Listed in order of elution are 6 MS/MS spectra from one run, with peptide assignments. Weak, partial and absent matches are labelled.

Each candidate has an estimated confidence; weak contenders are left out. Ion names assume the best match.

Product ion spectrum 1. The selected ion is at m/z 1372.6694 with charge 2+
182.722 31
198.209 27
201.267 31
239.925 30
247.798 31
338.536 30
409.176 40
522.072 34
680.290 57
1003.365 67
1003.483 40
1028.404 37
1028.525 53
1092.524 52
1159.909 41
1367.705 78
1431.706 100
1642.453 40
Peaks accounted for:
| m/z | ion |
|---|---|
| 409.176 | y3 |
| 680.290 | y6 |
| 1092.524 | y10 |
| 1431.706 | y13 |
| 1028.525 | y10-CH4SO |
| 1367.705 | y13-CH4SO |
Likeliest peptide: EIAQVGTISANNDPEIGELIAEAM(+15.99)DK
How sure: 0.60
Lower-ranked matches: something else (0.40)

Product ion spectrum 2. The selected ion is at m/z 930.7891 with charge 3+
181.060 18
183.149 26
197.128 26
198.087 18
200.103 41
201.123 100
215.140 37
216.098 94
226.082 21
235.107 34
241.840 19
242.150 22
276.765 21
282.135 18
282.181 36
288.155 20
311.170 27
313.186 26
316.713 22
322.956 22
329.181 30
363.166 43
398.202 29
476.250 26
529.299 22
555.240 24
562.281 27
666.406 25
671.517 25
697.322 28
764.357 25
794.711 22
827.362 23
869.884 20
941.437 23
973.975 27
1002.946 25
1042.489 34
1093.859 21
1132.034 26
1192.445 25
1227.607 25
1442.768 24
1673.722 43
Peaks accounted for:
| m/z | ion |
|---|---|
| 555.240 | y5 |
| 697.322 | y7 |
| 941.437 | y9 |
| 1042.489 | y10 |
| 1227.607 | y12 |
| 1673.722 | y16 |
| 201.123 | b2 |
| 288.155 | b3 |
| 529.299 | b5 |
| 363.166 | y3-H2O |
| 562.281 | y6-CH4SO |
| 764.357 | y8-CH4SO |
| 398.202 | b4-H2O |
| 311.170 | internal LSQ-H2O |
| 313.186 | internal AQL |
| 329.181 | internal LSQ |
| 476.250 | internal QIYA |
Likeliest peptide: SLSQIYAQLIDDESGKTLMAASSM(+15.99)SK
How sure: 0.90
Lower-ranked matches: none
Source protein: Large ribosomal subunit protein uL18 (rplR, Q8KAI7) | Protein's organism: Chlorobaculum tepidum

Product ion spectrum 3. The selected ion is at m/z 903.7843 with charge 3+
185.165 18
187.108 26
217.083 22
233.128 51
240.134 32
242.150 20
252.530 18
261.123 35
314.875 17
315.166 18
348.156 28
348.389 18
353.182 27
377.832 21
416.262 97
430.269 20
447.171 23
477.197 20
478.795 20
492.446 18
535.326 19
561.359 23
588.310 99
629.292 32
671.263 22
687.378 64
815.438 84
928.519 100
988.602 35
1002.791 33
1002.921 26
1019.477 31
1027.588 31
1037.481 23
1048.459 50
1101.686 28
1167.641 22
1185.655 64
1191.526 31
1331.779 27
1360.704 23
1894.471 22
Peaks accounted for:
| m/z | ion |
|---|---|
| 416.262 | y4 |
| 588.310 | y6 |
| 687.378 | y7 |
| 815.438 | y8 |
| 928.519 | y9 |
| 1027.588 | y10 |
| 1185.655 | y12 |
| 242.150 | b2 |
| 1048.459 | b10 |
| 1167.641 | y12-H2O |
| 353.182 | b4-NH3 |
| 629.292 | b6-NH3 |
| 217.083 | internal ES |
Likeliest peptide: QLAGFESEADVYDVGTVLQVGDGIAR
How sure: 0.90
Lower-ranked matches: none
Source protein: ATP synthase subunit alpha (atpA, Q8KAW8) | Protein's organism: Chlorobaculum tepidum

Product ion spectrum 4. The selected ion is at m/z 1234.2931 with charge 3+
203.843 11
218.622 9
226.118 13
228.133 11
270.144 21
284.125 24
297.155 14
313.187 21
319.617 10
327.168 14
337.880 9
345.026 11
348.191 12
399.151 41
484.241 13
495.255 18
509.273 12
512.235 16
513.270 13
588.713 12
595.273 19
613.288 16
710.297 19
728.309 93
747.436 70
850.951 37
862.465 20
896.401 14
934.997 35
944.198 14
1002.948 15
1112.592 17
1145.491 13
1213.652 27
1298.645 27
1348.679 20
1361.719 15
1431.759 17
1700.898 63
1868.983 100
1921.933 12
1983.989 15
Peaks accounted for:
| m/z | ion |
|---|---|
| 747.436 | y7 |
| 862.465 | y8 |
| 1213.652 | y11 |
| 1431.759 | y13 |
| 1700.898 | y16 |
| 850.951 | y16^2 |
| 1868.983 | y18 |
| 934.997 | y18^2 |
| 1298.645 | y25^2 |
| 226.118 | b3-H2O |
| 327.168 | b4-H2O |
| 513.270 | b6-H2O |
| 228.133 | internal VQ |
| 270.144 | internal PAT |
| 284.125 | internal PAD |
| 313.187 | internal QAI |
| 348.191 | internal AIY |
| 399.151 | internal PADD |
| 509.273 | internal PAPATA |
| 512.235 | internal PADDL |
Likeliest peptide: GSVTSVQAIYVPADDLTDPAPATAFTHLDATTVLSR
How sure: 0.90
Lower-ranked matches: none
Source protein: ATP synthase subunit beta 2 (atpD2, Q8KAC9) | Protein's organism: Chlorobaculum tepidum

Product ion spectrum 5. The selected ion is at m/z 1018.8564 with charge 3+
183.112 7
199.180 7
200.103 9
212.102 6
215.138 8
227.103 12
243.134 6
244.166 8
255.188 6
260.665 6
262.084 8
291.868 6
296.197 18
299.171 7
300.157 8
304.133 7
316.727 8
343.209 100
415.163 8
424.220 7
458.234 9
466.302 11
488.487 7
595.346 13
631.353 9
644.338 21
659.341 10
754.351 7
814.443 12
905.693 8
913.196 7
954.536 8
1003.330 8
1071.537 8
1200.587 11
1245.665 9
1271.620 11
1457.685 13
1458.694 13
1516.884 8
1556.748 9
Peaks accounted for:
| m/z | ion |
|---|---|
| 343.209 | y3 |
| 458.234 | y4 |
| 644.338 | y6 |
| 814.443 | y8 |
| 1071.537 | y10 |
| 1200.587 | y11 |
| 1271.620 | y12 |
| 1457.685 | y14 |
| 1556.748 | y15 |
| 659.341 | b6 |
| 954.536 | b9 |
| 595.346 | b6-CH4SO |
| 199.180 | a2 |
| 215.138 | internal LE-CO |
| 243.134 | internal LE |
| 262.084 | internal NM(+15.99) |
| 296.197 | internal VPV |
| 299.171 | internal ALN |
| 304.133 | internal M(+15.99)GV |
| 466.302 | internal PVVVA |
| 1458.694 | y14 iso1 |
Likeliest peptide: LLEM(+15.99)GVPVVVALNM(+15.99)VDAAEEQGISVDPAR
How sure: 0.90
Lower-ranked matches: none
Source protein: Ferrous iron transport protein B (feoB-1, Q8KBP3) | Protein's organism: Chlorobaculum tepidum

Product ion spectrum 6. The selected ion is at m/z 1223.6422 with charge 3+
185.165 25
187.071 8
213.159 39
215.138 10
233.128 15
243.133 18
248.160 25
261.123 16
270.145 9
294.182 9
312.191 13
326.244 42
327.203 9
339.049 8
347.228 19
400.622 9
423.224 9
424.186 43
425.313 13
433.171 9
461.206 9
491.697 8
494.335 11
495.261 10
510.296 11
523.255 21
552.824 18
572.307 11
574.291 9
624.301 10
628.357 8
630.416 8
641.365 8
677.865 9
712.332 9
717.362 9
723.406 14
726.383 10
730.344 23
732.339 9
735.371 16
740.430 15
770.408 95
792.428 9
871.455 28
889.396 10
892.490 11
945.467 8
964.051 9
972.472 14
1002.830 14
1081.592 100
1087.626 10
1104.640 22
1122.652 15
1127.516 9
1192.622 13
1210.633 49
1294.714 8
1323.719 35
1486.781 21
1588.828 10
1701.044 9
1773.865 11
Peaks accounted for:
| m/z | ion |
|---|---|
| 248.160 | y2 |
| 347.228 | y3 |
| 510.296 | y4 |
| 770.408 | y6 |
| 871.455 | y7 |
| 1081.592 | y9 |
| 1210.633 | y10 |
| 1323.719 | y11 |
| 1486.781 | y12 |
| 213.159 | b2 |
| 326.244 | b3 |
| 425.313 | b4 |
| 740.430 | b7 |
| 1122.652 | b11 |
| 1192.622 | y10-H2O |
| 723.406 | b7-NH3 |
| 1104.640 | b11-H2O |
| 185.165 | a2 |
| 187.071 | internal AD |
| 215.138 | internal TI |
| 233.128 | internal PY-CO |
| 243.133 | internal IE |
| 261.123 | internal PY |
| 270.145 | internal PAT |
| 294.182 | internal PIT-H2O |
| 312.191 | internal PIT |
| 327.203 | internal LVN |
| 424.186 | internal PYY |
| 461.206 | internal IMTD |
| 523.255 | internal PYYV |
| 572.307 | internal PITPY |
| 624.301 | internal PYYVT |
| 735.371 | internal PITPYY |
Likeliest peptide: VILVNSNPATIMTDIELADATYIEPITPYYVTK
How sure: 0.90
Lower-ranked matches: none
Source protein: Carbamoyl-phosphate synthase, medium subunit (carB1, Q8KBW0) | Protein's organism: Chlorobaculum tepidum

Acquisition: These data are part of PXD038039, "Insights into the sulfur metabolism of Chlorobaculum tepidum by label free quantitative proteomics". Derived from Chlorobaculum tepidum TLS. Lysis in S-TRAP buffer, TCEP/IAA, S-TRAP digestion, C18 desalting; nanoLC (C18, 45 min gradient for globules, 180 min for cells) on Orbitrap Fusion Lumos, DDA, HCD. Conditions of this sample: material: whole cell lysate; time: 40 hours post incubation. The proteins underwent trypsin digestion. Which fragmentation method? HCD.